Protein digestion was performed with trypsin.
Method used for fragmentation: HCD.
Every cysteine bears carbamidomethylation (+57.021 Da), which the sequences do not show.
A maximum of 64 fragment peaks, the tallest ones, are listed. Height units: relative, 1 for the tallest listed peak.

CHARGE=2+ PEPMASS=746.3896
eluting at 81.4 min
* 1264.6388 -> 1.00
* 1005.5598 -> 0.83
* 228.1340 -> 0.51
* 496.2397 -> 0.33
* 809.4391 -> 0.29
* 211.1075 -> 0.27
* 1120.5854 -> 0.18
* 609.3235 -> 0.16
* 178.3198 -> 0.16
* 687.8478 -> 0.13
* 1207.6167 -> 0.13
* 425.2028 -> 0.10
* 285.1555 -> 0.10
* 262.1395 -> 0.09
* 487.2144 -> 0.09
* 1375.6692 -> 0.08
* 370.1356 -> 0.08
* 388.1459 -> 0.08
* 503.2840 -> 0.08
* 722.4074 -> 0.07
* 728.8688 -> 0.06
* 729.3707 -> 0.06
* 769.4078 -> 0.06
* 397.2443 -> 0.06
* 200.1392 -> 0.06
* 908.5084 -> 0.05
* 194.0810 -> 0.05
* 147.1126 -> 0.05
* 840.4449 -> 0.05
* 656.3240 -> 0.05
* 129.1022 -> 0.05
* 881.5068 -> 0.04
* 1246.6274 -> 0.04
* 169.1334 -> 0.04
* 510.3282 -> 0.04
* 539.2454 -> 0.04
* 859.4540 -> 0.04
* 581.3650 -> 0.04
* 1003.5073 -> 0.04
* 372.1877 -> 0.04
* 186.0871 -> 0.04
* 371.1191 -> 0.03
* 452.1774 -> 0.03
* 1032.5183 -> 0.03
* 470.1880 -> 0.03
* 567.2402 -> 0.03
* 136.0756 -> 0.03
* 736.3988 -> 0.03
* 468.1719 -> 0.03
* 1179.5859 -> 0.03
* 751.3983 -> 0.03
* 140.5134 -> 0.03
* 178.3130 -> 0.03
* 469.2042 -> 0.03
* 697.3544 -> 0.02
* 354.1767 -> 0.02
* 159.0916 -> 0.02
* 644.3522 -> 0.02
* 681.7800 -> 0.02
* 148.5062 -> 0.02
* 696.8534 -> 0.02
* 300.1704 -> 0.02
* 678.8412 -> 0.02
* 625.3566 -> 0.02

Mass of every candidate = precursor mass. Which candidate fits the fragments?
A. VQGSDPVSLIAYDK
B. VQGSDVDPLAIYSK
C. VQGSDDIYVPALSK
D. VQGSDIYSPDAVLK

Option: A; peptide: VQGSDPVSLIAYDK.

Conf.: near certain, 99%
Labelled peaks: [(147.11, "y1 +K"), (262.14, "y2 +D"), (425.20, "y3 +Y"), (496.24, "y4 +A"), (609.32, "y5 +I"), (722.41, "y6 +L"), (809.44, "y7 +S"), (908.51, "y8 +V"), (1005.56, "y9 +P"), (503.28, "y9²⁺"), (1120.59, "y10 +D"), (1207.62, "y11 +S"), (1264.64, "y12 +G"), (696.85, "y13²⁺ +Q"), (228.13, "b2 +VQ"), (285.16, "b3 +G"), (372.19, "b4 +S"), (487.21, "b5 +D"), (129.10, "y1-H2O"), (1246.63, "y12-H2O"), (1375.67, "y13-NH3"), (687.85, "y13-H2O²⁺"), (211.11, "b2-NH3"), (354.18, "b4-H2O"), (469.20, "b5-H2O"), (470.19, "b5-NH3"), (567.24, "b6-NH3"), (200.14, "a2"), (186.09, "internal QG"), (388.15, "internal QGSD"), (397.24, "internal PVSL"), (510.33, "internal PVSLI"), (581.37, "internal PVSLIA"), (136.08, "immonium Y"), (697.35, "y13²⁺ iso1")]